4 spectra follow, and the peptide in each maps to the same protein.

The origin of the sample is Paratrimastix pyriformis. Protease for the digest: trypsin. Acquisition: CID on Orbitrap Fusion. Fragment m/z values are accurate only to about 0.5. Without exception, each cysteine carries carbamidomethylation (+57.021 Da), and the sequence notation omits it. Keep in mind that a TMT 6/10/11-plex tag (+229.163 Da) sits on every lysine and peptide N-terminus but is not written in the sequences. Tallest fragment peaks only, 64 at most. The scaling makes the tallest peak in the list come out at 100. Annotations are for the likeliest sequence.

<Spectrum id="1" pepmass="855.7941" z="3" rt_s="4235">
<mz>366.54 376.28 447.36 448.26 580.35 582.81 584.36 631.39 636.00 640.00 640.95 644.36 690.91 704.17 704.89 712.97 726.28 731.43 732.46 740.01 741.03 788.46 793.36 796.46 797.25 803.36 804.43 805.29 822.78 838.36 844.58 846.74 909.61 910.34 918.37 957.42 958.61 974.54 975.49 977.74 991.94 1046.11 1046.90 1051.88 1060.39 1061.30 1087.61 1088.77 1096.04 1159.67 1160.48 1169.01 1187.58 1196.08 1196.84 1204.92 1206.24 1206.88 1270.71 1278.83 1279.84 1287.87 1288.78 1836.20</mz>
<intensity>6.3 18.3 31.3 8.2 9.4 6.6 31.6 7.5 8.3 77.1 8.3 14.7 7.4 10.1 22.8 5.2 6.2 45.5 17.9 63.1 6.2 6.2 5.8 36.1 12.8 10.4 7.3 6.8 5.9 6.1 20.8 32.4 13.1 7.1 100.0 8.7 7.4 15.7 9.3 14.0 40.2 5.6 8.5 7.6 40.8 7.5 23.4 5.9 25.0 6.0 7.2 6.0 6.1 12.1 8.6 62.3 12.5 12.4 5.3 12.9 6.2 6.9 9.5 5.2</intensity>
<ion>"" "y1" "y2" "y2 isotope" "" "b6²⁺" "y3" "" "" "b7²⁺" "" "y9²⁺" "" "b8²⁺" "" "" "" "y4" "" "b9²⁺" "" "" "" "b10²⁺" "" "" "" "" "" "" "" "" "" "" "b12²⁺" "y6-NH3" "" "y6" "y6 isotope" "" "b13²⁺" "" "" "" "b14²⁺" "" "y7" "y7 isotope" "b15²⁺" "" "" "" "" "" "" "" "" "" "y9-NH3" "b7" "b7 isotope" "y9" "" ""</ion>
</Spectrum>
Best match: YKGQNNDEALQDFHAK 0.99

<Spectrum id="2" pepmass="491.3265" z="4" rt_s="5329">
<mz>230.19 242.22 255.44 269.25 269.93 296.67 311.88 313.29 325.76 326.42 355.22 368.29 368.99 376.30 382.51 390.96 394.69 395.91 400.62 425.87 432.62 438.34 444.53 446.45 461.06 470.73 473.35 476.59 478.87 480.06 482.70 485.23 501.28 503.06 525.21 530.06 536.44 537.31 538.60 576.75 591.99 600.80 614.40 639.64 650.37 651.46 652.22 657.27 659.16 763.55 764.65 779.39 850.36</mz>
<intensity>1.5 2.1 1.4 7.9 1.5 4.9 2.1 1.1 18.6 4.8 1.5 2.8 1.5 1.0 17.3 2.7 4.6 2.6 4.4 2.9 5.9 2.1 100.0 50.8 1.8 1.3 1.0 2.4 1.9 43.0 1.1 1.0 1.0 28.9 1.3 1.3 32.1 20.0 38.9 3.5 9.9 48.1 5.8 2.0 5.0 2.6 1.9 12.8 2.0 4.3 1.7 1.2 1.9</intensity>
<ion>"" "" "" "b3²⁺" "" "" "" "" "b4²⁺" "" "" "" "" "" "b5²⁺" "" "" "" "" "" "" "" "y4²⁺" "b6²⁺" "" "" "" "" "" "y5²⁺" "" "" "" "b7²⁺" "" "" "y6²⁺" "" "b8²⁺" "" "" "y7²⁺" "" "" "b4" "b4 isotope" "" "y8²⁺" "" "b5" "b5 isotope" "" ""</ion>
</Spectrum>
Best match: VAHLLQLAPGKK 0.99

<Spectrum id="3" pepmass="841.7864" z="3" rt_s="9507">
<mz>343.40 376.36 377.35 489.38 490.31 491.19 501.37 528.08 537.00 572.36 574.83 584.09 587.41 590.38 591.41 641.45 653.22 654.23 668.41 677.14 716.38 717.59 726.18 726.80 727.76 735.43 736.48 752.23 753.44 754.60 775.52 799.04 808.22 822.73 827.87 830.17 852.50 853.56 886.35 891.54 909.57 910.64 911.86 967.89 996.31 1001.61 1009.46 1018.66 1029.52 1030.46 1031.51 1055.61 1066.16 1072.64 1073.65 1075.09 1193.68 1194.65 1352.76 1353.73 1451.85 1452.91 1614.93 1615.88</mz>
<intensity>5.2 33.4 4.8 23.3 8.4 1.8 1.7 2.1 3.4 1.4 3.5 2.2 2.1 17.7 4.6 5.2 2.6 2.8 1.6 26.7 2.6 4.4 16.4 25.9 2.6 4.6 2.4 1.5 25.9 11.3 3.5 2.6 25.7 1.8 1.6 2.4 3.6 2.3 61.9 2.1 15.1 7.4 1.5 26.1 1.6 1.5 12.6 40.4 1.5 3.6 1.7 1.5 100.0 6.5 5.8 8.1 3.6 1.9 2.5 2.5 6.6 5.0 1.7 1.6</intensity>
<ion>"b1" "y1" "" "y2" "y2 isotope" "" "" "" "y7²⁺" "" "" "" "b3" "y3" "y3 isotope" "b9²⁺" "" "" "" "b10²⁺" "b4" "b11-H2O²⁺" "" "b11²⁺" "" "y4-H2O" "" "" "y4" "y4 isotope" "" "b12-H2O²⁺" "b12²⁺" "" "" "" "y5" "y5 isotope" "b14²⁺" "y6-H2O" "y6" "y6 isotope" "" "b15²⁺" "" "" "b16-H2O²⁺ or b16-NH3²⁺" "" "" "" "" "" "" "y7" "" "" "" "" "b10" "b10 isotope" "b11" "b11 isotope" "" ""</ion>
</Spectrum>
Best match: LPFEESSFDAVYGVYTLK 0.99

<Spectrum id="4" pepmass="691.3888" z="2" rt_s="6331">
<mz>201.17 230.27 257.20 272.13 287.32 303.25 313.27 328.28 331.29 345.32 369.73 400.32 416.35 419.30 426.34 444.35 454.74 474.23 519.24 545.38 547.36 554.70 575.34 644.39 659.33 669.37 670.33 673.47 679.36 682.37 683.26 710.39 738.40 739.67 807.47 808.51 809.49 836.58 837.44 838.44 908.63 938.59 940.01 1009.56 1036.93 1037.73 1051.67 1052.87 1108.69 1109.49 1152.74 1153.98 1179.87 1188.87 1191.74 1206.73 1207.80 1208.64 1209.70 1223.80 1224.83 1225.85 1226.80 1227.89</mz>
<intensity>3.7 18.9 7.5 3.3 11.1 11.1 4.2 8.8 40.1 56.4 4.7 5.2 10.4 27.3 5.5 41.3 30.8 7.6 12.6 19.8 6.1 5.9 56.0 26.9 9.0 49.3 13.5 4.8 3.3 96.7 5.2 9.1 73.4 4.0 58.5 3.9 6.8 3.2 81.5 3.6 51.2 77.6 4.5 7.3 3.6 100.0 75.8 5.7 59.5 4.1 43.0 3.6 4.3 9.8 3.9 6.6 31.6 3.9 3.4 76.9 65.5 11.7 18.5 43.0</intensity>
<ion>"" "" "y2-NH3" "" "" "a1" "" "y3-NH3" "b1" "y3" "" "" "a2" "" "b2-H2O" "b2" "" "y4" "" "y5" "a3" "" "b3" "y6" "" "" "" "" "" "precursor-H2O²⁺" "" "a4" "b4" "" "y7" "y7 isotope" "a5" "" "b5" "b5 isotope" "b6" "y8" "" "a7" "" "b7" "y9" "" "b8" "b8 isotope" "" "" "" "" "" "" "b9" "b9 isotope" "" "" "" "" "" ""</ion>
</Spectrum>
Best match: TLMYVAEAVR 0.99

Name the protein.
Sterol 4-C-methyltransferase strm-1 (PAPYR_9081, A0ABQ8UBX8).

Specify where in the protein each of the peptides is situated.
YKGQNNDEALQDFHAK (91-106), VAHLLQLAPGKK (107-118), LPFEESSFDAVYGVYTLK (177-194), TLMYVAEAVR (303-312).

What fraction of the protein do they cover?
Sequence coverage is 16% (56 of 359 residues).